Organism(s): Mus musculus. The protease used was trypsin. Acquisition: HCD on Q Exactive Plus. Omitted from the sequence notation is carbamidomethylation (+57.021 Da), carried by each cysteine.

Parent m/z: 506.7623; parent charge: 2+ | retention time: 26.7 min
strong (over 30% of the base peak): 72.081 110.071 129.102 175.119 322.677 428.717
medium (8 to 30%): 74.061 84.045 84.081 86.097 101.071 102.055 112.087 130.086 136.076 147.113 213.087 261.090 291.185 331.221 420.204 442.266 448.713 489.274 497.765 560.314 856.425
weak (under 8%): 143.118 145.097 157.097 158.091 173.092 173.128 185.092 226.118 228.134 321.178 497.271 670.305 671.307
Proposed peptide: GVPDSPERR, fairly confident
Chemical formula: C41H69N15O15
Error: +0.3 ppm
Share of listed intensity explained: 60%
Backbone bonds with an ion: 4 of 8
From protein: Glutamate decarboxylase 1 (Gad1, P48318)
Residues: 523-531
Order not fixed by the main ion series: G1-V2, P3-D4, S5-E7
Marked peaks:
ion	m/z
Imm-V	72.081
Imm-E-18	84.045
Imm-E	102.055
Imm-R-17	112.087
a(2)	129.102
b(2)	157.097
y(1)-17	158.091
y(1)	175.119
internal SP	185.092
internal PD	213.087
y(5)^2	322.677
y(2)	331.221
y(7)-17^2	420.204
y(7)^2	428.717
y(7)	856.425